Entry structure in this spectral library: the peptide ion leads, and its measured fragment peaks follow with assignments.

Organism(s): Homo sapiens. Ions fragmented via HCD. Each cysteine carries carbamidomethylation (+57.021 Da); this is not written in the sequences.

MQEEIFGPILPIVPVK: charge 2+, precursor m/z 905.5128
101.071 7 immonium Q
102.055 14 immonium E
104.053 78 immonium M
110.072 8
112.076 6
120.081 96 immonium F
129.102 18 y1-H2O
130.086 14 y1-NH3
136.076 23
137.060 15
147.113 32 y1
149.074 35
151.039 6
155.081 13 int GP
169.134 24 int VP-CO
183.149 38 int PI-CO
187.108 13
195.077 7
197.129 26 int VP
201.123 6
211.144 56 int PI
241.082 15 int EE-H2O
243.080 20 b2-NH3
258.109 25 int QE
259.092 30 int EE
260.107 85 b2
268.166 22 int GPI
283.142 16
310.213 23 int PIV
313.109 6
324.228 21 int PIL
326.116 6
343.234 100 y3
354.164 13 int EEI-H2O
359.029 6
369.139 7 int QEE-H2O
370.124 7
372.123 14 b3-NH3
372.178 17 int EEI
387.153 28 int QEE
389.149 43 b3
415.237 6
423.295 7 int LPIV
442.301 19 y4
457.280 6
500.320 13
501.166 12 b4-NH3
518.190 31 b4
528.316 13
550.249 19
571.323 14
577.363 6
652.439 51 y6
662.462 6
690.447 12
697.311 7
837.518 7
853.454 71
966.538 6
975.657 18 y9
1032.675 28 y10
1129.601 6
1179.736 19 y11
1637.881 6
Assignment confidence: 99%

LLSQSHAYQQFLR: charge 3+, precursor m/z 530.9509
143.117 6
158.093 2 y1-NH3
173.056 3
175.118 13 y1
185.127 6
185.165 2
199.163 2
199.180 34 a2
201.123 3 int LS
216.097 4 int SQ
225.098 7 int SH
227.175 12 b2
235.107 8 int AY
242.149 13
246.126 2
253.177 3
258.145 3
274.119 3
292.128 10 int YQ
319.142 2
320.124 3
329.192 6
341.216 7
369.188 7
431.766 3
435.271 3 y3
440.186 4 int SQSH
440.279 100
459.925 12
468.270 3
469.274 17
482.272 3
511.220 7
524.638 13
563.331 8 y4
575.293 15 y9^2+
581.354 6
582.360 19
610.874 4
611.388 2
630.312 2 y10-H2O^2+
630.811 3 y10-NH3^2+
644.810 3
656.316 2
668.388 3
673.830 4 y11-H2O^2+
674.331 7 y11-NH3^2+
682.838 54 y11^2+
691.385 12 y5
692.376 2
694.436 2
710.383 35
730.381 3 y12-H2O^2+
739.379 18 y12^2+
741.395 4
742.390 41
744.379 2
765.474 3
854.452 26 y6
878.467 3
889.456 3
925.488 33 y7
1062.544 7 y8
1149.584 12 y9
Assignment confidence: 99%